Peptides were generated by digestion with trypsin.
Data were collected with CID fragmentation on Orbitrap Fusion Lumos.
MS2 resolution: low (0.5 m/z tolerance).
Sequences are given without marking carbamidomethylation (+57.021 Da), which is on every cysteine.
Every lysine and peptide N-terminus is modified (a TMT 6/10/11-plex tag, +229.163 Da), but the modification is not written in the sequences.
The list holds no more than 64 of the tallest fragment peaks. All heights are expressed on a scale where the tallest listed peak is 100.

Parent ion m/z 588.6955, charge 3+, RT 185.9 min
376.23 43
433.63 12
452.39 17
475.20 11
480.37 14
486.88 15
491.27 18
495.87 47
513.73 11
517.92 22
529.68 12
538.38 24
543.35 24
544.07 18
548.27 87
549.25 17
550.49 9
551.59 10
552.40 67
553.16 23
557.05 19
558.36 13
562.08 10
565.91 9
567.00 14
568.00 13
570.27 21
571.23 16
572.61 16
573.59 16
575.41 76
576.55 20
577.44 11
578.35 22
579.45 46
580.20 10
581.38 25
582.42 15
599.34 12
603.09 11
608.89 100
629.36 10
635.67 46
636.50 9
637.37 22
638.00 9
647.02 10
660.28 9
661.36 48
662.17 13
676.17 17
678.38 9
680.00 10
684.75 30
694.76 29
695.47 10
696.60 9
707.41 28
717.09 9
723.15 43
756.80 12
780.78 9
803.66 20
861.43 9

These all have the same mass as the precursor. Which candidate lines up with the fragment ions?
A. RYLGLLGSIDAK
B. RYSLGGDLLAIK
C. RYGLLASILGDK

Option C. A count of matched b and y ions gives 6 for A, 6 for B and 12 for C.

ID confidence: 0.99
Annotated peaks: 548.27: y3+ | 552.40: b8++ | 661.36: y4+ | 495.87: b7++ | 376.23: y1+ | 637.37: b10++ | 578.35: a3+ | 491.27: y2+ | 452.39: b6++ | 662.17: y4+ isotope | 861.43: y6+